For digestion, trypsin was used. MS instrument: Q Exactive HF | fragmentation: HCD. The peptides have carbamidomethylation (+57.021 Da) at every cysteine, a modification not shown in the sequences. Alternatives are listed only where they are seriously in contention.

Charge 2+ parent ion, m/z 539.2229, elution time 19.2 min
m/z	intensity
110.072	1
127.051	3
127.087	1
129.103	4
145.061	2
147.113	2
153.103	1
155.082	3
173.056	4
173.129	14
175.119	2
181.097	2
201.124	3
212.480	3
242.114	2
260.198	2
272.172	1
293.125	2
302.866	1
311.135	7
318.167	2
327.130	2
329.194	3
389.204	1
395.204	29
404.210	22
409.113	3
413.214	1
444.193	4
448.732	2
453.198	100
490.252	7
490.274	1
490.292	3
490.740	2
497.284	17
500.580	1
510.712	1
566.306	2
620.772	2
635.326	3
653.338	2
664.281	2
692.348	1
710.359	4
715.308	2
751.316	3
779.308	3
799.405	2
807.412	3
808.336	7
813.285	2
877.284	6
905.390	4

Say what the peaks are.
127.087 internal PG-28, 145.061 a2, 155.082 internal PG, 173.056 b2, 175.119 y1, 242.114 a3, 272.172 y2, 327.130 b4, 329.194 y3, 404.210 y9-98^2+, 409.113 internal PGSS(ph), 444.193 y9-18^2+, 453.198 y9^2+, 497.284 y5, 510.712 y10^2+, 566.306 y6-98, 653.338 y7-98, 664.281 y6, 710.359 y8-98, 751.316 y7, 807.412 y9-98, 808.336 y8, 905.390 y9

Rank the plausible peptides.
  GDPGSS(ph)PAGPR (98%)

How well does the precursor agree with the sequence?
That is an error of +2.3 ppm, since the calculated m/z is 539.2217.

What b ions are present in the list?
b2 and b4.